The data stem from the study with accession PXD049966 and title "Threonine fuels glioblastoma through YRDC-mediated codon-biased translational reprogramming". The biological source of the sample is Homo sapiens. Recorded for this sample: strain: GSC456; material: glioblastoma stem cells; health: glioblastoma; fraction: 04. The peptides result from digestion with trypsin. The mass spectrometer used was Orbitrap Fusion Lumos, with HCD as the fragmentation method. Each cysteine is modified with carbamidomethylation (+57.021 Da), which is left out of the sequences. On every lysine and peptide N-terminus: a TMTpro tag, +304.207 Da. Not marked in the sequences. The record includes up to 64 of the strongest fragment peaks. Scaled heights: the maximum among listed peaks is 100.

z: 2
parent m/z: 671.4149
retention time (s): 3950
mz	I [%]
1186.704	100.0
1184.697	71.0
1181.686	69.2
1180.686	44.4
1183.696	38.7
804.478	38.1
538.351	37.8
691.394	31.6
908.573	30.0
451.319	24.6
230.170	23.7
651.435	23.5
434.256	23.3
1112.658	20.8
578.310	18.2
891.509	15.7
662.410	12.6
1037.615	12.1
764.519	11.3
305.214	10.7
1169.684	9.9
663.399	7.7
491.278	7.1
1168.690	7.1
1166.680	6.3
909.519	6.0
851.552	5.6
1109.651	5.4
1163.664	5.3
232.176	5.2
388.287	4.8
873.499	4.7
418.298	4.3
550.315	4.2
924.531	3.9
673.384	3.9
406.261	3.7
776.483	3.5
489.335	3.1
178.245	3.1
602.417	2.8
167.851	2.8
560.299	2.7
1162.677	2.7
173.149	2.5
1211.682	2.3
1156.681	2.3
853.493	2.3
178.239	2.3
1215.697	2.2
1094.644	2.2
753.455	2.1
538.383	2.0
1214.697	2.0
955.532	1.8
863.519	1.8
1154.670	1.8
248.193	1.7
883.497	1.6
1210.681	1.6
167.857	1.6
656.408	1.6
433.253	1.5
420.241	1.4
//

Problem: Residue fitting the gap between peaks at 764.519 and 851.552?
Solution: They sit 87.033 apart, and that matches serine (S) (residue mass 87.032).

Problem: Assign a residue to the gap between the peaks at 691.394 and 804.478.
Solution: Observed difference: 113.084. Matching residue: leucine or isoleucine (L/I). Residue mass: 113.084.

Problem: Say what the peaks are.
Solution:
ion	m/z
tag ion	305.214
a1	406.261
b1	434.256
y1	451.319
b2	491.278
y2	538.351
a3	550.315
b3-H2O	560.299
b3	578.310
y3	651.435
p-H2O++	662.410
a4	663.399
b4-H2O	673.384
b4	691.394
y4	764.519
a5	776.483
b5	804.478
y5	851.552
a6	863.519
b6-H2O	873.499
b6	891.509
y6	908.573

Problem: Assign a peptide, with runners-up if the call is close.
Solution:
1) EGSLLSK	0.99

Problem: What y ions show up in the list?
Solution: y1, y2, y3, y4, y5 and y6.

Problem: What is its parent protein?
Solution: DNA fragmentation factor subunit alpha (DFFA, O00273), residues 202 to 208.

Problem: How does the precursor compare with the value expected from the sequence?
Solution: Error -0.6 ppm vs. calculated m/z 671.4153.

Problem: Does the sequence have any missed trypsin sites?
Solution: Missed cleavages: none.